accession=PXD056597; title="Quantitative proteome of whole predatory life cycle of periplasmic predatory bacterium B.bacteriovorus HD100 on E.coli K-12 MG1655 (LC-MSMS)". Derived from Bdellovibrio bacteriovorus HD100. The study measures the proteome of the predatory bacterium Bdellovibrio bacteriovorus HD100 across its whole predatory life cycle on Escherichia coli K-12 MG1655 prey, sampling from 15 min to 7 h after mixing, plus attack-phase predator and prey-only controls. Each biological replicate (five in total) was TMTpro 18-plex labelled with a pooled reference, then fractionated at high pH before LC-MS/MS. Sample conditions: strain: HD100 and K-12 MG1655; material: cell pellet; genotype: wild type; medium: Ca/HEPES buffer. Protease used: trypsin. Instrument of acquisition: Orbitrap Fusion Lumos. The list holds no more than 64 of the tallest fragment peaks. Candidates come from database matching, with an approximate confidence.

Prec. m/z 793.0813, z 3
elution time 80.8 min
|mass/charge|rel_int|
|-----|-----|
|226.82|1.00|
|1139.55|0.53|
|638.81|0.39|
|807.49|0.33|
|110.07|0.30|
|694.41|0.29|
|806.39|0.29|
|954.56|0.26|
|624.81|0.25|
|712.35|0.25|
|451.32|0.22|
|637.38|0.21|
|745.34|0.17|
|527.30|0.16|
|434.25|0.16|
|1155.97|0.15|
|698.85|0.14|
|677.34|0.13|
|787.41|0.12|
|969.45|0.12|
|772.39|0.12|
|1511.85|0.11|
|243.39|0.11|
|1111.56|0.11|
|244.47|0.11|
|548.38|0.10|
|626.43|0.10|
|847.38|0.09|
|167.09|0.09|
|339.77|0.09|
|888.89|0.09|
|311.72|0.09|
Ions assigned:
- 451.32: y(1)+ +K(tmtpro)
- 637.38: y(3)+ +GE
- 694.41: y(4)+ +G
- 807.49: y(5)+ +L
- 954.56: y(6)+ +F
- 677.34: b(3)+ +(tmtpro)-DQE
- 806.39: b(4)+ +E
- 969.45: b(5)+ +Y
- 1139.55: b(7)+ +LG
- 638.81: b(8)++ +H
- 712.35: b(9)++ +F
- 1111.56: a(7)+
- 787.41: precursor-NH3+++
- 110.07: imm. H
Matches:
1. (tmtpro)-DQEEYLGHFFLGGEK(tmtpro) - 99%
PTMs: a TMTpro tag on the N-terminus and a TMTpro tag on K15; Molecular formula: C97[13C]14H163N21[15N]4O32; Calculated monoisotopic mass: 2376.2247 Da; Share of listed intensity explained: 53%; Cleavages seen: 10 of 14; Source protein: Hemolysin (yugS, Q6MQ43); Residues: 65-79; Measured neutral mass: 2376.222 Da; Order not shown by the fragments: D1-E3, L6-G7, G13-E14